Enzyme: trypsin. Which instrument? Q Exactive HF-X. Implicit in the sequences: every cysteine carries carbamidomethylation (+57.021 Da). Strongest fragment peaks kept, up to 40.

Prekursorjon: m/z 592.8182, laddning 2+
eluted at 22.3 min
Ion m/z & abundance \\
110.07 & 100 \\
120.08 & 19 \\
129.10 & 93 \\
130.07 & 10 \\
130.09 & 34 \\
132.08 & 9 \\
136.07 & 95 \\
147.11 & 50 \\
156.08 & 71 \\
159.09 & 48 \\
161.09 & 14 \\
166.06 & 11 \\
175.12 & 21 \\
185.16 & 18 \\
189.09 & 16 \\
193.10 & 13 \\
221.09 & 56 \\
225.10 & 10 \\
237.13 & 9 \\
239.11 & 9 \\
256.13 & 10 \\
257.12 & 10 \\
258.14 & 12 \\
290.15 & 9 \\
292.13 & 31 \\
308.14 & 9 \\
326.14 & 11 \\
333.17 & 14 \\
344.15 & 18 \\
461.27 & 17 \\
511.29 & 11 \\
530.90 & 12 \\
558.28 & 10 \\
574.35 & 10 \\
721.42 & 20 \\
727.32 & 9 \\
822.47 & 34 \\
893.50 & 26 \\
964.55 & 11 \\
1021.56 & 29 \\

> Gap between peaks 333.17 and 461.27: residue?
Subtraction gives 128.10, which matches the residue mass of lysine (K) (128.09).

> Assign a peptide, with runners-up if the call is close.
YGAATFIKGEK
ID confidence: 0.99

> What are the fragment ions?
120.08 → imm(F)
129.10 → y1-H2O
130.09 → y1-NH3
136.07 → imm(Y)
147.11 → y1
193.10 → a2
221.09 → b2
258.14 → y2-H2O
292.13 → b3
333.17 → y3
461.27 → y4
511.29 → y10(2+)
574.35 → y5
721.42 → y6
822.47 → y7
893.50 → y8
964.55 → y9
1021.56 → y10

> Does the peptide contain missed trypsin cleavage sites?
The chain stayed uncut after K8, which makes 1.

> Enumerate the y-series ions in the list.
y1, y3, y4, y5, y6, y7, y8, y9 and y10.

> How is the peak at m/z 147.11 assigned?
The identity of the m/z 147.11 peak is y1: the last residue (K), charge 1+.